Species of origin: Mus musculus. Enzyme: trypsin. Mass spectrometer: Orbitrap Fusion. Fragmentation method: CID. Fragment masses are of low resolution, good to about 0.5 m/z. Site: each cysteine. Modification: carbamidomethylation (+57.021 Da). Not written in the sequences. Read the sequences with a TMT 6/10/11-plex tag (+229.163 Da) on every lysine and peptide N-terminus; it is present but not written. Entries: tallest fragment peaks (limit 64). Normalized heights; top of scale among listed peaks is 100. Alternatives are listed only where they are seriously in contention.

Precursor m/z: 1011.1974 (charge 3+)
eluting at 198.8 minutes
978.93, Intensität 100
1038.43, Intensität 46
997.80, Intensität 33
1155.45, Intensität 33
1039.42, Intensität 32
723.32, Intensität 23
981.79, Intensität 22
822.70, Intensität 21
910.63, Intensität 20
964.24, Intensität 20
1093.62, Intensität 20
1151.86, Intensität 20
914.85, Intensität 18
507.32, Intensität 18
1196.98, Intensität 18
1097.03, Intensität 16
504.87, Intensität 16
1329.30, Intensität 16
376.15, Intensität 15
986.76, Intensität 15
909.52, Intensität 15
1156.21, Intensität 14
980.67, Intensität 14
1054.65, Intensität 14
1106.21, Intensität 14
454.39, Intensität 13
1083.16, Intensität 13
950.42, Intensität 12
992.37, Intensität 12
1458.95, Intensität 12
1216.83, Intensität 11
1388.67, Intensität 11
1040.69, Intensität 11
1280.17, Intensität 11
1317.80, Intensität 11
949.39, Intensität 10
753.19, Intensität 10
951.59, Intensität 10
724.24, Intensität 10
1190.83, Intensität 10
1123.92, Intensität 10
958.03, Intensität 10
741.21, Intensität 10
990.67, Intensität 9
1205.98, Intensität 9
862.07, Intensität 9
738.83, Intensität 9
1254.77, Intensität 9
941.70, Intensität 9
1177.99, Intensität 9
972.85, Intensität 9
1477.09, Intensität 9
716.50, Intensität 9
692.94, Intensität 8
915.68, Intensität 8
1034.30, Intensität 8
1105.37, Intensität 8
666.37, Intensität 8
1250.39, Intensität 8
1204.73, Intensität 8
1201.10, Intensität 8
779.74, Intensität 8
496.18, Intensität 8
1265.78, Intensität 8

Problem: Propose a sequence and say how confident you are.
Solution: SHLVNEVPVLAS(+79.97)PDLLSEVSEMK
Reliability: firm
Close rivals: none close

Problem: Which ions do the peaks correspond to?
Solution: y1 = 376.15, b2 = 454.39, b7++ = 504.87, y2 = 507.32, b4 = 666.37, y4 = 723.32, y4 isotope = 724.24, y11++ = 738.83, y12++ or y5 = 822.70, b6 = 909.52, y14++ or y15-H3PO4++ = 914.85, y15++ = 964.24, prec-H3PO4+++ = 978.93, b17-H3PO4++ = 992.37, b16++ = 997.80, y7 = 1038.43, y7 isotope = 1039.42, y8 = 1151.86, b19++ = 1155.45, b9 = 1204.73, b10 = 1317.80, b11 = 1388.67

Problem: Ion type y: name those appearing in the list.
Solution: y1, y2, y4, y7, y8, y11 and y15.